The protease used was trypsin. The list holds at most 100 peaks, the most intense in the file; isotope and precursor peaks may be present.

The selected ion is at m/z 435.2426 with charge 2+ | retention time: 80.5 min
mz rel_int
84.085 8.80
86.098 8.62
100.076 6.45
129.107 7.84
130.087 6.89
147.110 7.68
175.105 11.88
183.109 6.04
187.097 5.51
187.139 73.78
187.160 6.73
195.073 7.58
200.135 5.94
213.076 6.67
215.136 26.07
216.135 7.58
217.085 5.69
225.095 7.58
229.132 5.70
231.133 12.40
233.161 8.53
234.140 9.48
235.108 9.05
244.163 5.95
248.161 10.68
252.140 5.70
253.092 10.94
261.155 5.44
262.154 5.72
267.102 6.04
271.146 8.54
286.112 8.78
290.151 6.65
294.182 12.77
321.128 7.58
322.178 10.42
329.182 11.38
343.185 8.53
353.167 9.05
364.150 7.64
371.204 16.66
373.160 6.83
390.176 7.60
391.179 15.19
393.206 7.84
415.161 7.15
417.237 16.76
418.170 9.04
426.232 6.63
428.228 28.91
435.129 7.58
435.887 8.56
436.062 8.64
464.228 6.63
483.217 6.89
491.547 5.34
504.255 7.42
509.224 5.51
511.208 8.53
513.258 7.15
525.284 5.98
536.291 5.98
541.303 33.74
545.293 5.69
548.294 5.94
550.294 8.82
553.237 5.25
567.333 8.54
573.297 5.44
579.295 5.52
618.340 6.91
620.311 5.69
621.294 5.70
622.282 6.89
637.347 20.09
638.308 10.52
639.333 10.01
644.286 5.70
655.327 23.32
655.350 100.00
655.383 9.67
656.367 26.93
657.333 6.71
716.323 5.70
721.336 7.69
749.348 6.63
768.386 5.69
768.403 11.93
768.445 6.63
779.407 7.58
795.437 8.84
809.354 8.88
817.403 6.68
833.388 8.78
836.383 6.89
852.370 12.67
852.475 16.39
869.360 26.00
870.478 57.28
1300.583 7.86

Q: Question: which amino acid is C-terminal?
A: Lysine, i.e. K.

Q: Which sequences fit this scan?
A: TLNIGHSK - confident

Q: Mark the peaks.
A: 86.098 is imm. L/I, 130.087 is y1-NH3, 147.110 is y1, 215.136 is b2, 216.135 is y2-H2O, 234.140 is y2, 262.154 is y5-H2O^2, 329.182 is b3, 371.204 is y3, 426.232 is p-H2O^2, 428.228 is y4, 541.303 is y5, 618.340 is b6-H2O, 637.347 is y6-H2O, 655.350 is y6, 768.445 is y7

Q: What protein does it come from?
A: Glyceraldehyde-3-phosphate dehydrogenase (AM496_01705, A0ABD4B6X4, Helicobacter pylori), residues 63 to 70; it is shared, with other genes numbering 15.

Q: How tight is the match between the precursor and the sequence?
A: Compared with the calculated m/z (435.2456), the error amounts to -6.9 ppm.